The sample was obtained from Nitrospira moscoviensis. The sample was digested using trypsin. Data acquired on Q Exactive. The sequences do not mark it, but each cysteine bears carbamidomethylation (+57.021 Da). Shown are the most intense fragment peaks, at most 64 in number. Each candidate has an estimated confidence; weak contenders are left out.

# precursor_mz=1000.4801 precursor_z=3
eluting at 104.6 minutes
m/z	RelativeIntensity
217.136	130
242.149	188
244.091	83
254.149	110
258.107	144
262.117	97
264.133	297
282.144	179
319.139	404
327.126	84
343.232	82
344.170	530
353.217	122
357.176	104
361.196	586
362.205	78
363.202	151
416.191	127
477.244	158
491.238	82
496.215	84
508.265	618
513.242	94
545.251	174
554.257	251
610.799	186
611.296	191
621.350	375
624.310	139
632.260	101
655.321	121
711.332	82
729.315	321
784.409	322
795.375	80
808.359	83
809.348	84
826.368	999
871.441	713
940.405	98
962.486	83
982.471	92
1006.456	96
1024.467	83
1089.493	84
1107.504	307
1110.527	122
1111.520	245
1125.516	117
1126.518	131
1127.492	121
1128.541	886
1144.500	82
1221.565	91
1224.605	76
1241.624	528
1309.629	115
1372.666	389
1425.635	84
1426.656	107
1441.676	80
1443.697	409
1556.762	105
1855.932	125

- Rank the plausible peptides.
  GFNPPPANFSDPTTIAMLQESYLFWR
Certainty: 0.99

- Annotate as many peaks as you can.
  242.149 (int. LQ); 258.107 (int. QE); 262.117 (int. FN); 319.139 (b3+); 344.170 (y2-NH3+); 361.196 (y2+); 363.202 (int. PPPA); 416.191 (b4+); 477.244 (int. PPPAN); 491.238 (y3-NH3+); 496.215 (b5-NH3+); 508.265 (y3+); 513.242 (b5+); 621.350 (y4+); 624.310 (int. PPPANF); 632.260 (int. PANFSD); 784.409 (y5+); 795.375 (b8+); 871.441 (y6+); 982.471 (y7-H2O+); 1110.527 (y8-H2O+); 1111.520 (y8-NH3+); 1128.541 (y8+); 1144.500 (b11+); 1224.605 (y9-NH3+); 1241.624 (y9+); 1372.666 (y10+); 1425.635 (b14-H2O+); 1443.697 (y11+); 1855.932 (y15+)

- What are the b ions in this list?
  b3, b4, b5, b8 and b11.